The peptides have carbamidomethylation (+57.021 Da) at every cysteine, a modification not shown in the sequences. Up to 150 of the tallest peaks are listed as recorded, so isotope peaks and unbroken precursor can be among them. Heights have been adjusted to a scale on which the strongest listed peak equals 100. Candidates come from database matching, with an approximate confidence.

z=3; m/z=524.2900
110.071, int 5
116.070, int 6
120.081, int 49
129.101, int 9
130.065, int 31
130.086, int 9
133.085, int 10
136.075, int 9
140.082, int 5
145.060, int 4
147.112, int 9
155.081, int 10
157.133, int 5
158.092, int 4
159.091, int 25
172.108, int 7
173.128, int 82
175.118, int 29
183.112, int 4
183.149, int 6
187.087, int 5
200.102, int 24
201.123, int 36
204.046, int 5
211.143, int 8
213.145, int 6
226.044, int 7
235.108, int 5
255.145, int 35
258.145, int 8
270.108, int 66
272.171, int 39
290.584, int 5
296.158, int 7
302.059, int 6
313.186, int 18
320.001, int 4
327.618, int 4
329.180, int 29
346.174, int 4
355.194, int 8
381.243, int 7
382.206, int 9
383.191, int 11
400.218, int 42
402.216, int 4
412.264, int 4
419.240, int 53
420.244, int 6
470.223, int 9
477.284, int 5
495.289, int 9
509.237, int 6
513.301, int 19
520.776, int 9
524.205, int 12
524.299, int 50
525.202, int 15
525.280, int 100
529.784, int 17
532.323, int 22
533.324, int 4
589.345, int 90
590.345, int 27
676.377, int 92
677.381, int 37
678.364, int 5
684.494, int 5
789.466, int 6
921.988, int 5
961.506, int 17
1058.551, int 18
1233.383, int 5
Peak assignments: y1 = 175.118, y2 = 272.171, y3 = 419.240, y4 = 532.323, y5 = 589.345, y6 = 676.377, y7 = 789.466, y9 = 961.506, y10 = 1058.551, y10^2 = 529.784, b2 = 201.123, b3 = 329.180, b4 = 400.218, b5 = 513.301, y1-NH3 = 158.092, y2-NH3 = 255.145, y3-NH3 = 402.216, y10-H2O^2 = 520.776, b2-H2O = 183.112, b4-H2O = 382.206, b4-NH3 = 383.191, b5-H2O = 495.289, a2 = 173.128, internal SG = 145.060, internal PG = 155.081, internal QA-CO = 172.108, internal LP-CO = 183.149, internal QA = 200.102, internal LP = 211.143, internal LSG = 258.145, internal PGD = 270.108, internal LQA = 313.186, internal PGDLS = 470.223, imm(F) = 120.081, y3 M+1 = 420.244, y4 M+1 = 533.324, y5 M+1 = 590.345, y6 M+1 = 677.381
Candidates:
1) SLQALPGDLSGLFPR - 99%
Mods: none; Monoisotopic mass: 1569.8515 Da; Precursor error: -2.1 ppm; Protein match: Vasorin (VASN, Q6EMK4); Position in protein: 275-289; Species: Homo sapiens; Neutral mass: 1569.848 Da; Order not shown by the fragments: S1-L2, G7-D8

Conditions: The sample was taken from Homo sapiens. Experimental condition: material: urine; clinical group: healthy; extract: protein fraction (ultrafiltration retentate, digested); fraction: fraction 3-5; method: LC-MS/MS, Q Exactive. Fragmentation was done with HCD.